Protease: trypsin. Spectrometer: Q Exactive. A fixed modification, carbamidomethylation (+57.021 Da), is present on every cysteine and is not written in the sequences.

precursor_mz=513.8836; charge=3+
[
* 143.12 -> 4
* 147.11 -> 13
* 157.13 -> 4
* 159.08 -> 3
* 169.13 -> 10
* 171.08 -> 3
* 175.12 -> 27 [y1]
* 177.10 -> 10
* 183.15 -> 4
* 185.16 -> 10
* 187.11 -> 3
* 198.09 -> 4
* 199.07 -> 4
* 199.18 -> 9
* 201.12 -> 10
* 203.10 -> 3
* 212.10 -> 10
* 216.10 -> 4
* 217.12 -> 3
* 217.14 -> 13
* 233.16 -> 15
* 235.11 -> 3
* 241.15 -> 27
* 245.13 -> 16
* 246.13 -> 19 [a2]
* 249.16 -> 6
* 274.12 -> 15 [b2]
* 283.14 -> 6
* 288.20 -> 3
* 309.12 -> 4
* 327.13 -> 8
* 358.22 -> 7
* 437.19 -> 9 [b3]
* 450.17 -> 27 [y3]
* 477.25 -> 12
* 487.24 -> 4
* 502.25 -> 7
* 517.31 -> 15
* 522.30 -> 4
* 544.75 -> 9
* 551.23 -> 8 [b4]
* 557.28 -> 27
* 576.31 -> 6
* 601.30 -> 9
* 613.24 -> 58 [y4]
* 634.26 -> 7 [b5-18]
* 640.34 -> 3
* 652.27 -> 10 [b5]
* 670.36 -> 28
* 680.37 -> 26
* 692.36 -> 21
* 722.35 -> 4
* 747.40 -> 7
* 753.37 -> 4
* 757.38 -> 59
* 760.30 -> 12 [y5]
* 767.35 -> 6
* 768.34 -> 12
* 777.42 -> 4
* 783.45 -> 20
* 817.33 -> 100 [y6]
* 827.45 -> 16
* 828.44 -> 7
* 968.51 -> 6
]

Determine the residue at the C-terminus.
Arginine, written R.

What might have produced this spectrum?
CIYNTAGFYCDR, probability 99%